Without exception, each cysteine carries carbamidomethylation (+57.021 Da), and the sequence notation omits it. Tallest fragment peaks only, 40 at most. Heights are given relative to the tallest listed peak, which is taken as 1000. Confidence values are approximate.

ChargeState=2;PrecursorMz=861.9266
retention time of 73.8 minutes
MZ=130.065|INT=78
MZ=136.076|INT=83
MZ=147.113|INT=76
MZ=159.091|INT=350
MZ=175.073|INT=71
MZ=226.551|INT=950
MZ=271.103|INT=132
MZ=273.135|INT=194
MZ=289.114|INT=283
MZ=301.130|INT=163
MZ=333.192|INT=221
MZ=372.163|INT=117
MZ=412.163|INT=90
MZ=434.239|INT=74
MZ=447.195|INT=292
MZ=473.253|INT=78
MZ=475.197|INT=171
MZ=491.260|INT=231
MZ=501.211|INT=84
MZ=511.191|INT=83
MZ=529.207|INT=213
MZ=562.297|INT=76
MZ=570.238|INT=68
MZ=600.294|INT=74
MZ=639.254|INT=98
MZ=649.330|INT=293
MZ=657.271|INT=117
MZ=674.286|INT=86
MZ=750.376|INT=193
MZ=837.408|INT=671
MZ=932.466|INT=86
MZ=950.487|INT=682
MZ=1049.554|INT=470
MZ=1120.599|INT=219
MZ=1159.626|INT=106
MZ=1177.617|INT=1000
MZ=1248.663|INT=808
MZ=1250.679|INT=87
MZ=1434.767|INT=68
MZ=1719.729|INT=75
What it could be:
  SSNWAGAVLSTSAGTWK, probability 99%
Modifications: none | Elemental formula: C76H115N21O25 | Calculated mass: 1721.8373 Da | Cleavages seen: 15 of 16 | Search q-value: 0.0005 | Source protein: Aspergillopepsin (FOMPIDRAFT_1022551, S8FPQ4) | Protein positions: 61-77 | Specificity: one end was not made by the enzyme | Order taken from the database: none
Marked peaks: 1177.617 y12, 1248.663 y13, 950.487 y9, 837.408 y8, 1049.554 y10, 159.091 immonium W, 649.330 y6, 447.195 a4, 289.114 b3, 491.260 y4, 333.192 y2, 1120.599 y11, 529.207 b5-NH3, 273.135 int. NW-CO, 750.376 y7, 475.197 b4, 301.130 int. NW, 271.103 b3-H2O, 372.163 int. NWA, 674.286 b7, 473.253 y4-H2O, 147.113 y1, 562.297 y5, 434.239 y3, 175.073 b2

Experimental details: The sample analysed here came from Fomitopsis pinicola. Digestion protease: trypsin. The spectra were recorded on Orbitrap Exploris 480.